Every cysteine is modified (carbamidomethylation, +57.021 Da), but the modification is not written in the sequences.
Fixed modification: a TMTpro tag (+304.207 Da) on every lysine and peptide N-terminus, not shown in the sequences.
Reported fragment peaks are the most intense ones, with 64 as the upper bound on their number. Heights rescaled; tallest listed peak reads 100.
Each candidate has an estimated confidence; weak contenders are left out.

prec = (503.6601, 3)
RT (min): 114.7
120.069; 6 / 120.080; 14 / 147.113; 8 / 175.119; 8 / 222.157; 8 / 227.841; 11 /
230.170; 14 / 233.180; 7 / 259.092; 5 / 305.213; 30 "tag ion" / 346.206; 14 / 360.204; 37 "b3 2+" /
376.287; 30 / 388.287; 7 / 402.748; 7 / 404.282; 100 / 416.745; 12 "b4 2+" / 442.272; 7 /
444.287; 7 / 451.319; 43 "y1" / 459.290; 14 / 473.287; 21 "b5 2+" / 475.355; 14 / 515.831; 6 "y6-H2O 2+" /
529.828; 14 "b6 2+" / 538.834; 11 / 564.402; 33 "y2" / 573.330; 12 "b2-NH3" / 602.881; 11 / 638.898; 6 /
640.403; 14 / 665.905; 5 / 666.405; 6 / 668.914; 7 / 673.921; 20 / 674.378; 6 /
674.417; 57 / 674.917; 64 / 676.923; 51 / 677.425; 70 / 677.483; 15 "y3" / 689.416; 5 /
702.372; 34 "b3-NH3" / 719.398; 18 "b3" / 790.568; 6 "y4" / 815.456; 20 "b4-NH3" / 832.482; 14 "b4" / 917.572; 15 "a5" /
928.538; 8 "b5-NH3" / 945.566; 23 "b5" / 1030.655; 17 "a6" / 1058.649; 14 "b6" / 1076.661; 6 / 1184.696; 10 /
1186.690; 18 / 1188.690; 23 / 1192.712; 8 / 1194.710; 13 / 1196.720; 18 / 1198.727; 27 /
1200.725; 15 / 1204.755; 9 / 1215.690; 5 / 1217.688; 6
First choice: REEIIIK
Assignment confidence: 98%
Other candidates: none
Mods: only the fixed ones
Matched intensity: 34%
Bond coverage: 4 of 6
Protein: Zinc finger CCCH domain-containing protein 13 (ZC3H13, Q5T200)
Location: 188-194
Neutral mass: 1507.958 Da
Order not shown by the fragments: R1-E3

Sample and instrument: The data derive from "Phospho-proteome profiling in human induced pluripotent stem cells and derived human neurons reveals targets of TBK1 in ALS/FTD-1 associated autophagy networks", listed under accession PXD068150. The sample was taken from Homo sapiens. Sample conditions: method: TMTpro 18-plex, Orbitrap HCD MS2. The peptides result from digestion with trypsin. Spectra were acquired by HCD fragmentation.